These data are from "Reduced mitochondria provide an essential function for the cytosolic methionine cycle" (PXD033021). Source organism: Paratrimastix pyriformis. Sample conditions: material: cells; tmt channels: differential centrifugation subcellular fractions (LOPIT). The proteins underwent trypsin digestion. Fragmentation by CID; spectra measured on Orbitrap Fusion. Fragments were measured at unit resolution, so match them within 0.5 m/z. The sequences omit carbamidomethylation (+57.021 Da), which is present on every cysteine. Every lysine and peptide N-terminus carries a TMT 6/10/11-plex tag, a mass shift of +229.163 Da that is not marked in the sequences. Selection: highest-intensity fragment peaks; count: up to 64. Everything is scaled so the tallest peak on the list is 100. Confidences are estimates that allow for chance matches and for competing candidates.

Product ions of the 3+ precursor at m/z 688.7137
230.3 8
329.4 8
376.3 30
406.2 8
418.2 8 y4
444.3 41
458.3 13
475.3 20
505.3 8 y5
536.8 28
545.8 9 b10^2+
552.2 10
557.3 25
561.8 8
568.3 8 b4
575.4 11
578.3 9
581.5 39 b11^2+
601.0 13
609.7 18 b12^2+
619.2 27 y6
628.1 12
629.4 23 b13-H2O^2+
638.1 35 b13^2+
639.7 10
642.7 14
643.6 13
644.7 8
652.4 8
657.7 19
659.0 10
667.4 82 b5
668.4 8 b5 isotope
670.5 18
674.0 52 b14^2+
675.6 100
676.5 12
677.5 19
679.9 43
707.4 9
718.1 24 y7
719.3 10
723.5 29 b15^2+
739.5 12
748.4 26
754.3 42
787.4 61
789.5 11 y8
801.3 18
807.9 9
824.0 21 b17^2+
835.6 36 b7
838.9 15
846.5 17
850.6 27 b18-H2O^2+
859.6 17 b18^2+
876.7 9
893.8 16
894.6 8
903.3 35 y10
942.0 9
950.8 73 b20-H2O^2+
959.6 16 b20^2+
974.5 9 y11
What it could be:
1. AGPLVPAPSAAGGAVNSASLQ (99%)
Modified residues: only the fixed ones | Molecular formula: C87[13C]4H151N24[15N]O29 | Monoisotopic mass: 2063.1214 Da | Intensity explained: 44% | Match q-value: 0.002 | Protein: U3 small nucleolar RNA-associated protein 5 (PAPYR_4432, A0ABQ8UPP3) | Position in protein: 446-466 | Taxon: Paratrimastix pyriformis | Termini: one end was not made by the enzyme